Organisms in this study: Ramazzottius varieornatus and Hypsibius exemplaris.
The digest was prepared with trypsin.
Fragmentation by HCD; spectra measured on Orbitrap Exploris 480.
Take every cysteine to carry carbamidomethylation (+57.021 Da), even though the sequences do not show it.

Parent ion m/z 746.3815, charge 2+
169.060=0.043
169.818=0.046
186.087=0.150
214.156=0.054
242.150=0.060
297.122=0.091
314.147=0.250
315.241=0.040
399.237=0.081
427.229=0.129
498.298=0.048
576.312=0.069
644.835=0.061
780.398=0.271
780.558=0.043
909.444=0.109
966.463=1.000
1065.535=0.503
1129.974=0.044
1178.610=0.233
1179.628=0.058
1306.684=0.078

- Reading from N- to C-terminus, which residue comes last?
  That is arginine (R).

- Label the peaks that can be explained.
  576.312 (y6), 780.398 (y8 +GF), 909.444 (y9 +E), 966.463 (y10 +G), 1065.535 (y11 +V), 1178.610 (y12 +L), 1306.684 (y13 +Q), 186.087 (b2 +GQ), 314.147 (b3 +Q), 427.229 (b4 +L), 644.835 (y13-H2O²⁺), 169.060 (b2-NH3), 297.122 (b3-NH3), 399.237 (a4), 214.156 (QL-CO internal), 242.150 (QL internal)

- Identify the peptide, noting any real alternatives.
  GQQLVGEGFTASAAR
Assignment confidence: almost certain

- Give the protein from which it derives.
  Cytosolic-abundant heat soluble protein 2 (CAHS2, J7MDG6, Ramazzottius varieornatus), residues 52 to 66.